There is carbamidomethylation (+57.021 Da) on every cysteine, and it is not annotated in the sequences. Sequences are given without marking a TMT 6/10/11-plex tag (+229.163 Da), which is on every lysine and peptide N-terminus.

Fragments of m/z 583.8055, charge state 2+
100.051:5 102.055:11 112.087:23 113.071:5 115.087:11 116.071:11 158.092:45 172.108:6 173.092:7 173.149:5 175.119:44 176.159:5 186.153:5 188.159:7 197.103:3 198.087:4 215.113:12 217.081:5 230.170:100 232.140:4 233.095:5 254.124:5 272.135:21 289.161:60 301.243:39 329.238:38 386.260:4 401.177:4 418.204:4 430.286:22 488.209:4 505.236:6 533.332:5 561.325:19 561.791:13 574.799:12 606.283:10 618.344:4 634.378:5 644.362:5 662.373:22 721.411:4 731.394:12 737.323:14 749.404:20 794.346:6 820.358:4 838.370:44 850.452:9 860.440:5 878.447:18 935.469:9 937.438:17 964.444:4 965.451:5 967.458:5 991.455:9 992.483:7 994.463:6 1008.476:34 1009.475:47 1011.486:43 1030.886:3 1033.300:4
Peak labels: [(175.119, "y1 +R"), (232.140, "y2 +G"), (289.161, "y3 +G"), (418.204, "y4 +E"), (505.236, "y5 +S"), (606.283, "y6 +T"), (737.323, "y7 +M"), (838.370, "y8 +T"), (329.238, "b1 +V"), (430.286, "b2 +T"), (561.325, "b3 +M"), (662.373, "b4 +T"), (749.404, "b5 +S"), (878.447, "b6 +E"), (935.469, "b7 +G"), (992.483, "b8 +G"), (158.092, "y1-NH3"), (215.113, "y2-NH3"), (272.135, "y3-NH3"), (401.177, "y4-NH3"), (488.209, "y5-NH3"), (820.358, "y8-H2O"), (644.362, "b4-H2O"), (731.394, "b5-H2O"), (860.440, "b6-H2O"), (301.243, "a1"), (533.332, "a3"), (634.378, "a4"), (721.411, "a5"), (850.452, "a6"), (574.799, "prec-H2O^2"), (217.081, "int. SE"), (233.095, "int. TM"), (102.055, "immonium E"), (112.087, "immonium R-NH3"), (230.170, "whole tag")]
Candidates:
1. VTMTSEGGR: 0.99
PTMs: only the fixed ones
Monoisotopic mass: 1165.5964 Da
Matched intensity: 70%
Protein's organism: Mus musculus
Observed mass: 1165.596 Da
Order not fixed by the main ion series: none

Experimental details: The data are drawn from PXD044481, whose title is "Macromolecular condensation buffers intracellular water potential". The sample material stems from Mus musculus. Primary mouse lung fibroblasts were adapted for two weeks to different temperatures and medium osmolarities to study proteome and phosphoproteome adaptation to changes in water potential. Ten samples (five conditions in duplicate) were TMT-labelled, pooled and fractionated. Experimental condition: material: primary lung fibroblasts; tmt channels: control, hypoosmotic, hyperosmotic, low temperature, high temperature (duplicates) mixed in one run. The peptides result from digestion with trypsin. The spectra come from Q Exactive, and fragmentation was by HCD.